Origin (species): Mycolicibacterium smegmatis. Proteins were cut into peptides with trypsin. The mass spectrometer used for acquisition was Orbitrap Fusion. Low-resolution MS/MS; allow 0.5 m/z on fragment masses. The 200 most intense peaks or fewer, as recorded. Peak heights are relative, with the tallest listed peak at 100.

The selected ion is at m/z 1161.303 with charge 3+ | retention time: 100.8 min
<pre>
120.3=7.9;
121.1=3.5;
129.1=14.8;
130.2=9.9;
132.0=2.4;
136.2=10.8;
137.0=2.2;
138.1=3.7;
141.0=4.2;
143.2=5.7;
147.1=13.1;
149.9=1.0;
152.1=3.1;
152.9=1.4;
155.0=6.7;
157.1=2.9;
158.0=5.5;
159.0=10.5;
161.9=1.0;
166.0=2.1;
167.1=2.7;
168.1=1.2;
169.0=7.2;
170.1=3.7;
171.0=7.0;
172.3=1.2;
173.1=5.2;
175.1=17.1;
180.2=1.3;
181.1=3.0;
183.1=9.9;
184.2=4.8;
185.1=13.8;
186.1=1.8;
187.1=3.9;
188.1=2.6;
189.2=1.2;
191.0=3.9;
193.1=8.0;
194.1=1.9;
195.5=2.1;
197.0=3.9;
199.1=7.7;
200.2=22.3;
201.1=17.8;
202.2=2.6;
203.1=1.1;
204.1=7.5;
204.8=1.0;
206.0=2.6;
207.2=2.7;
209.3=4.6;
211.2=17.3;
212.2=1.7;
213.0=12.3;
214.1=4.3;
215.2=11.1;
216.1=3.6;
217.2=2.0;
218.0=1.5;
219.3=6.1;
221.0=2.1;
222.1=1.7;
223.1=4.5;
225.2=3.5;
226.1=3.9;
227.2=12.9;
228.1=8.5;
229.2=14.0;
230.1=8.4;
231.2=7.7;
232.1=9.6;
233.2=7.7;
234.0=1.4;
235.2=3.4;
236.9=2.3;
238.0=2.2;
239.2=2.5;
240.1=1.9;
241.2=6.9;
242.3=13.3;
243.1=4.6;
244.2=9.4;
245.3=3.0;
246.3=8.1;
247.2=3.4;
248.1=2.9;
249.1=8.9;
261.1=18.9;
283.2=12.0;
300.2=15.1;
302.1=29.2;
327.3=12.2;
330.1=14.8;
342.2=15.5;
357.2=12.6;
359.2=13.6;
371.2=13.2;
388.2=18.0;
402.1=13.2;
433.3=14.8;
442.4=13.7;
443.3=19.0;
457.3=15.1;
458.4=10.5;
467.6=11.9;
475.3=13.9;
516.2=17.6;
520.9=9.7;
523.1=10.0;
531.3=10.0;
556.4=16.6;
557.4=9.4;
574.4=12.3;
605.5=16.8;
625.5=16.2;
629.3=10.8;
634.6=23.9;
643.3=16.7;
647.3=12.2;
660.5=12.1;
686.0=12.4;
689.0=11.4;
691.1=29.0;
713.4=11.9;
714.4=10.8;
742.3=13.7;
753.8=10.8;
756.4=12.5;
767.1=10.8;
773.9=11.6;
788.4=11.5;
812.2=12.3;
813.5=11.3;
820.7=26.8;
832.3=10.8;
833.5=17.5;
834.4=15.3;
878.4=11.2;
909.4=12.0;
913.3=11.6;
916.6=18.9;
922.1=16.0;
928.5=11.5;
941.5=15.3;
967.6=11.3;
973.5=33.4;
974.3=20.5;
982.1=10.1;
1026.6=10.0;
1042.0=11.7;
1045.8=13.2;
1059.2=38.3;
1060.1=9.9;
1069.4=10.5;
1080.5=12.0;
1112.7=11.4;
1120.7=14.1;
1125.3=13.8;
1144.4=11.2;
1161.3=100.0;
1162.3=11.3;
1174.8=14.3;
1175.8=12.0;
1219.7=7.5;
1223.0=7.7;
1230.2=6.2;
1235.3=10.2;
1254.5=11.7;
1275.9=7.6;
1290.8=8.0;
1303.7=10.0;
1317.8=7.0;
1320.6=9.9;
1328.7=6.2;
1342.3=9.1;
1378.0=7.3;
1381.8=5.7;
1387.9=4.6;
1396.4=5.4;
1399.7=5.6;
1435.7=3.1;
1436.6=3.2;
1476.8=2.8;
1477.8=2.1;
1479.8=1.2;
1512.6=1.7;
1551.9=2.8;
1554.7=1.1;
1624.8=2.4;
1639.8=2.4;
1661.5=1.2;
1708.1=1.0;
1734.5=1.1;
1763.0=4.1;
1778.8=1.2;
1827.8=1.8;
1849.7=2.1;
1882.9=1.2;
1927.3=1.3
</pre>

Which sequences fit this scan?
LLGAHILGHQASSIIQPLIQAM(+15.99)SLGQTAQEIAR, confident

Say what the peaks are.
175.1: y(1)
246.3: y(2)
359.2: y(3)
180.2: y(3)^2+
788.4: y(7)
916.6: y(8)
973.5: y(9)
1320.6: y(12)
922.1: y(17)^2+
227.2: b(2)
605.5: b(6)
388.2: b(8)^2+
520.9: b(10)^2+
556.4: b(11)^2+
643.3: b(13)^2+
1639.8: b(16)
820.7: b(16)^2+
982.1: b(19)^2+
157.1: y(1)-18
1303.7: y(12)-17
209.3: b(2)-18
1381.8: b(14)-17
199.1: a(2)
974.3: y(9) isotope